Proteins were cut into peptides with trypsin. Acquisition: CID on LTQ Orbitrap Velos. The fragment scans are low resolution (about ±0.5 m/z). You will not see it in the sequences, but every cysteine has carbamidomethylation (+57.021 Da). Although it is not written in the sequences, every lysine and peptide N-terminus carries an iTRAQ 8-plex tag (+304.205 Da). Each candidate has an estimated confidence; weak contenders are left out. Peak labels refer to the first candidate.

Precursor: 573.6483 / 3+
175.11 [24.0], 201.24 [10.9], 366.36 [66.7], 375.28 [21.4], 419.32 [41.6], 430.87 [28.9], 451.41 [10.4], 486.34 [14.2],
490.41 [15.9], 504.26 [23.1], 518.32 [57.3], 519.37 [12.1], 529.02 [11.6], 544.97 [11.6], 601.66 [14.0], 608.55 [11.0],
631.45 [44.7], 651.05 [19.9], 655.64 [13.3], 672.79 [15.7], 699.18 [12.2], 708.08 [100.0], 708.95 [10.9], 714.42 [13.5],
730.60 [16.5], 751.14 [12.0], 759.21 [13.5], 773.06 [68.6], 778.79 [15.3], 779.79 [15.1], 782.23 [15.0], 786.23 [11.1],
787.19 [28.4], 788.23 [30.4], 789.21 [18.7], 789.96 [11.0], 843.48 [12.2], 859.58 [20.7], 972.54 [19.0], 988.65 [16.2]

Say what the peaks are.
175.11 is y1 | 375.28 is y3 | 504.26 is y4 | 366.36 is y6++ | 430.87 is y7++ | 544.97 is y9++ | 601.66 is y10++ | 651.05 is y11++ | 419.32 is b1 | 518.32 is b2 | 631.45 is b3 | 730.60 is b4 | 859.58 is b5 | 988.65 is b6 | 608.55 is b8++ | 672.79 is b9++ | 773.06 is b11++ | 714.42 is y6-NH3 | 843.48 is y7-NH3 | 972.54 is y8-NH3 | 490.41 is a2 | 519.37 is b2 isotope

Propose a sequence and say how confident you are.
NVLVEEAREAER - 99%

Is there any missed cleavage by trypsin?
1 skipped, after R8.

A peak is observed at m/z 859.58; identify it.
m/z 859.58 is due to b5, that is, the first 5 residues (NVLVE), charge 1+.

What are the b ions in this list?
b1, b2, b3, b4, b5, b6, b8, b9 and b11.

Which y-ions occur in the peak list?
y1, y3, y4, y6, y7, y9, y10 and y11.